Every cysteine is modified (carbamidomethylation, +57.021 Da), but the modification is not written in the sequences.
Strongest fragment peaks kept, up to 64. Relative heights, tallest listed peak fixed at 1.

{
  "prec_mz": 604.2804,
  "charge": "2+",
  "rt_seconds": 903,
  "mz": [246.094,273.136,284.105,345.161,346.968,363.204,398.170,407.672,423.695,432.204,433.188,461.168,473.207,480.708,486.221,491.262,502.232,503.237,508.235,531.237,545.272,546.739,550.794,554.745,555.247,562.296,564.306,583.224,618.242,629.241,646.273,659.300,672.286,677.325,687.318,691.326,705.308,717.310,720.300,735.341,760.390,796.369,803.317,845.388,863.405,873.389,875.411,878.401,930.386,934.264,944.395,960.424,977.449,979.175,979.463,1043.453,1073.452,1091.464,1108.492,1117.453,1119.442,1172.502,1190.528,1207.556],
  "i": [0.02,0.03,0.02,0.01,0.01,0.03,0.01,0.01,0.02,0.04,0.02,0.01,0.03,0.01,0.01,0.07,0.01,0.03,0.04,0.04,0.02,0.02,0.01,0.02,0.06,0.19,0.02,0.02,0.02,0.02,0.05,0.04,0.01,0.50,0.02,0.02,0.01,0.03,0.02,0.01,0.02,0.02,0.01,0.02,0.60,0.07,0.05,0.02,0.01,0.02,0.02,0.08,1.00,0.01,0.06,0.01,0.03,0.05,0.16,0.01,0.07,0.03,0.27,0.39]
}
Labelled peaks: 363.204: y3 +TSR | 491.262: y4 +Q | 562.296: y5 +A | 677.325: y6 +D | 863.405: y7 +W | 432.204: y7++ | 977.449: y8 +N | 1108.492: y9 +M | 554.745: y9++ | 345.161: b3 +VMN | 531.237: b4 +W | 646.273: b5 +D | 717.310: b6 +A | 545.272: y5-NH3 | 273.136: y5-NH3++ | 659.300: y6-H2O | 845.388: y7-H2O | 423.695: y7-NH3++ | 960.424: y8-NH3 | 480.708: y8-NH3++ | 1091.464: y9-NH3 | 629.241: b5-NH3 | 1207.556: prec | 246.094: internal MN
Peptide: VMNWDAQTSR
Confidence: 0.99
Other possibilities: none
Mods: none
Calculated monoisotopic mass: 1206.5452 Da
Explained intensity: 74%
Cleavages seen: 7 of 9
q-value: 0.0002
Precursor neutral mass: 1206.546 Da
Stretches of unproven order: T8-R10

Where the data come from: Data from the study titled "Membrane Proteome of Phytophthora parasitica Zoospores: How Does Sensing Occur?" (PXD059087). The sample under study is from Phytophthora nicotianae. Sample details: material: zoospore flagella membrane fraction; time: zoospore stage; medium: V8 liquid medium, then 2% water agar for 7 days, zoospores released in water; extract: membrane-enriched (Mem-PER), SDS-PAGE gel band in-gel tryptic digest. The protein sample was treated with trypsin for digestion. Data acquired on timsTOF Pro.